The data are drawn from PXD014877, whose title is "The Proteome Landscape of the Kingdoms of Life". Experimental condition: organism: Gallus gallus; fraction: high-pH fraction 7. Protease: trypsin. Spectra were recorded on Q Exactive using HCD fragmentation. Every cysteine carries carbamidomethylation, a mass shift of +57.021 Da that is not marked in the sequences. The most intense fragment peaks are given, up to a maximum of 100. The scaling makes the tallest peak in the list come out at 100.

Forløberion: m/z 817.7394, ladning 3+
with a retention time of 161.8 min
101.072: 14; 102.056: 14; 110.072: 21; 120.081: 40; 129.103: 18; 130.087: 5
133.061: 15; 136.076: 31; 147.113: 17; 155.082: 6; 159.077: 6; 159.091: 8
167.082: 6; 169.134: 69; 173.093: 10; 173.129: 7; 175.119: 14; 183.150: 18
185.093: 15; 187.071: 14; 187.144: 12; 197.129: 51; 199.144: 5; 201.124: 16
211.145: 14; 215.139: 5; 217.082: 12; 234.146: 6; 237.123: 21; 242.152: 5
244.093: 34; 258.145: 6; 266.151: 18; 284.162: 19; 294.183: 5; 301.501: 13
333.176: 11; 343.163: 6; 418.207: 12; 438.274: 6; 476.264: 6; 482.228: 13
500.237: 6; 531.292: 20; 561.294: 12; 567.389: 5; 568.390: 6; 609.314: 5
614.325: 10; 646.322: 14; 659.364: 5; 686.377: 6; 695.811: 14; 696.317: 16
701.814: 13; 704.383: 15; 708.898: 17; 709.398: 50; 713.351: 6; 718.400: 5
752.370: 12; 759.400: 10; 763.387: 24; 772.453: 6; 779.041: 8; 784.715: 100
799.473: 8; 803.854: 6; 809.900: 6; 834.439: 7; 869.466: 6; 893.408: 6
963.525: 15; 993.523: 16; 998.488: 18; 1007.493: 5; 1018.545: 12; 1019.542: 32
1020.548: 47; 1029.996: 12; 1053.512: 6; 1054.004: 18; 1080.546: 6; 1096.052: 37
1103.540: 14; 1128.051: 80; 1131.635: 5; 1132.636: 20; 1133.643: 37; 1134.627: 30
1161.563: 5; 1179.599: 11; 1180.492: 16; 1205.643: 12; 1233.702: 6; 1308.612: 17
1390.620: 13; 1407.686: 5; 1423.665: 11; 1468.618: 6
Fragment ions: y1 at 175.119 | y4 at 418.207 | y5 at 531.292 | y5^2+ at 266.151 | y6 at 646.322 | y7 at 759.400 | y9 at 1007.493 | y13 at 1468.618 | y18^2+ at 1029.996 | y20^2+ at 1128.051 | y20^3+ at 752.370 | y21^3+ at 784.715 | b2 at 197.129 | b3 at 294.183 | y20-64^2+ at 1096.052 | a2 at 169.134 | int(GGE) at 244.093 | int(DIGG) at 343.163 | int(PVLQ) at 438.274 | Imm-Q at 101.072 | Imm-E at 102.056 | Imm-H at 110.072
Hits:
1) VPPVLQVLHCGDETM[Oxidation]LDIGGER (0.90)
Mods: oxidation on M15; Formula: C104H171N29O35S2; Precursor mass error: +1.2 ppm; Matched intensity: 36%; Cleavages seen: 11 of 21; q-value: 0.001; From protein: Probable ATP-dependent RNA helicase DDX41 (DDX41, A0A8V0Y242); Position in protein: 554-575; Taxon: Gallus gallus; Observed mass: 2450.196 Da